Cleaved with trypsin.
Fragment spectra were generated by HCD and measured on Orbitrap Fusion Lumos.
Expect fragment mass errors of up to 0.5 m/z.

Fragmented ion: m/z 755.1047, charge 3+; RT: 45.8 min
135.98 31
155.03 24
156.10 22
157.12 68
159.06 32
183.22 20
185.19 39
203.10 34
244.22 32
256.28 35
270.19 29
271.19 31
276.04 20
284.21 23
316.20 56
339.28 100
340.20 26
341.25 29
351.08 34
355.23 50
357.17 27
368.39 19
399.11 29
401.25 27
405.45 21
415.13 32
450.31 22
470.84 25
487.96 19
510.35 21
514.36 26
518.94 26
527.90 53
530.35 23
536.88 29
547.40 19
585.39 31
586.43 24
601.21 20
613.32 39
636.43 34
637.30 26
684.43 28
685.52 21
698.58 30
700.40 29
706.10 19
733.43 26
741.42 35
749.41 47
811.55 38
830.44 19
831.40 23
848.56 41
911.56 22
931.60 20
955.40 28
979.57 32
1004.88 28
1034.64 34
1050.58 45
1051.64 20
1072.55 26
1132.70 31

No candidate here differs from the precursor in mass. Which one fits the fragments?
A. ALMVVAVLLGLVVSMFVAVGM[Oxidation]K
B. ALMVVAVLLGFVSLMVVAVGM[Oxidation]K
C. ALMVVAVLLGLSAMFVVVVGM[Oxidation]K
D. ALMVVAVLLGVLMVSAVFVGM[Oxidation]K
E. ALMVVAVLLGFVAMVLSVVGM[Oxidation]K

E

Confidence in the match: almost certain, 99%
Ion assignments:
157.12 → a2
185.19 → b2
316.20 → b3
351.08 → y3
415.13 → b4
450.31 → y4
514.36 → b5
585.39 → b6
636.43 → y6
684.43 → b7
749.41 → y7
848.56 → y8
979.57 → y9
1050.58 → y10
1051.64 → y10 13C